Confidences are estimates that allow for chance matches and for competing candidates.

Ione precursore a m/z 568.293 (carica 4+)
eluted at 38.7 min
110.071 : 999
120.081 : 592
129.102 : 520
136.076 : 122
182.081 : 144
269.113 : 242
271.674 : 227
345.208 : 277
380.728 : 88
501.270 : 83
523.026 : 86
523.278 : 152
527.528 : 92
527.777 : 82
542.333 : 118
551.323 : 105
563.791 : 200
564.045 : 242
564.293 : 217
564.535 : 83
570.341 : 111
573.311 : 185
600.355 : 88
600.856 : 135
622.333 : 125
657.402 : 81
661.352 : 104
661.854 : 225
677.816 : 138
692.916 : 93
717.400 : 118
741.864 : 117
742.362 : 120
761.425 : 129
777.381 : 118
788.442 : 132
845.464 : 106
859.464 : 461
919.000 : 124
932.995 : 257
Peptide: RKEGVFAKEVRTGGMAFHSY
Confidence: good, 90%
PTMs: none
Molecular formula: C101H156N30O28S
Share of listed intensity explained: 61%
Backbone bonds with an ion: 8 of 19
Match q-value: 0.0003
Source protein: Fatty acid synthase (FASN, P49327)
Location: 666-685
Organism: Homo sapiens
Measured neutral mass: 2269.143 Da
Stretches of unproven order: R1-V5, E9-A16
Labelled peaks: 110.071: Imm-H, 120.081: Imm-F, 136.076: Imm-Y, 182.081: y1, 269.113: y2, 563.791: p-H2O^4+, 564.045: p-H2O^4+ isotope, 564.293: p-H2O^4+ 2nd isotope, 570.341: b5, 573.311: b16^3+, 622.333: b17^3+, 677.816: y12^2+, 717.400: b6, 741.864: y13^2+, 742.362: y13^2+ isotope, 777.381: y14^2+, 788.442: b7, 859.464: b16^2+, 932.995: b17^2+

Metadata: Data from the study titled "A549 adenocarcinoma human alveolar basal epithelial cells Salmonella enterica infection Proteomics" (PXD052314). The study's record names Escherichia coli and Homo sapiens. Protease treatment was omitted before the peptides were measured. Which instrument and fragmentation? Orbitrap Exploris 480 and HCD.